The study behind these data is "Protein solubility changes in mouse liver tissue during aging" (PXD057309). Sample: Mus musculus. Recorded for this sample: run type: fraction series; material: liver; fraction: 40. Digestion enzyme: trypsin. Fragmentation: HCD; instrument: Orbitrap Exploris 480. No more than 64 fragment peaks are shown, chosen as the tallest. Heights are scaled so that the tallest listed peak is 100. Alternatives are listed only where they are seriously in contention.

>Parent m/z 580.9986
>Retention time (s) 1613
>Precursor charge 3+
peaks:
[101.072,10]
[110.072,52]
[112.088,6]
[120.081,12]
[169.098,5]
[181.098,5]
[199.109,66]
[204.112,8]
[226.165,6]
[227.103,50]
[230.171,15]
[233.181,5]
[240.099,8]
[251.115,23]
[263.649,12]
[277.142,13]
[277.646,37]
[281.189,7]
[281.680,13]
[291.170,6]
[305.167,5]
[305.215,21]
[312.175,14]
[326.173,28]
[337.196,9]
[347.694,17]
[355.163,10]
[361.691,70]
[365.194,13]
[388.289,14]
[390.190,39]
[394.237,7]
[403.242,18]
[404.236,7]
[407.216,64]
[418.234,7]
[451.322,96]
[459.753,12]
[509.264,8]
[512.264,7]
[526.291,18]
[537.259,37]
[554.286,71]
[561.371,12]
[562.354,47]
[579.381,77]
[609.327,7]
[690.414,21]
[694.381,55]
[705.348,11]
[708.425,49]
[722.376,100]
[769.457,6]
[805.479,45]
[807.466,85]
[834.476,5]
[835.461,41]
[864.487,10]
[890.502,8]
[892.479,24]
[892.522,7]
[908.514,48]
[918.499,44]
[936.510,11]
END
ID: (+42.01)-AHRFPALTPEQK(+304.21) (99%)
Mods: acetylation on the N-terminus and a TMTpro tag on K12 | Formula: C73[13C]7H126N20[15N]2O21 | Calculated monoisotopic mass: 1739.9643 Da | Error: +5.5 ppm | Explained intensity: 87% | Source protein: Fructose-bisphosphate aldolase B (Aldob, Q91Y97) | Taxon: Mus musculus | Observed mass: 1739.974 Da | Order taken from the database: A1-H2
Peak labels: 451.322 y1, 226.165 y1^2, 579.381 y2, 708.425 y3, 805.479 y4, 403.242 y4^2, 251.115 b2, 407.216 b3, 204.112 b3^2, 554.286 b4, 277.646 b4^2, 326.173 b5^2, 722.376 b6, 361.691 b6^2, 835.461 b7, 418.234 b7^2, 936.510 b8, 561.371 y2-H2O, 562.354 y2-NH3, 281.680 y2-NH3^2, 690.414 y3-H2O, 394.237 y4-H2O^2, 390.190 b3-NH3, 537.259 b4-NH3, 705.348 b6-NH3, 918.499 b8-H2O, 459.753 b8-H2O^2, 526.291 a4, 694.381 a6, 807.466 a7, 908.514 a8, 169.098 internal PA, 181.098 internal TP-H2O, 199.109 internal TP, 227.103 internal PE, 355.163 internal PEQ, 609.327 internal PALTPE, 101.072 immonium Q, 110.072 immonium H, 112.088 immonium R-NH3, 120.081 immonium F, 305.215 intact tag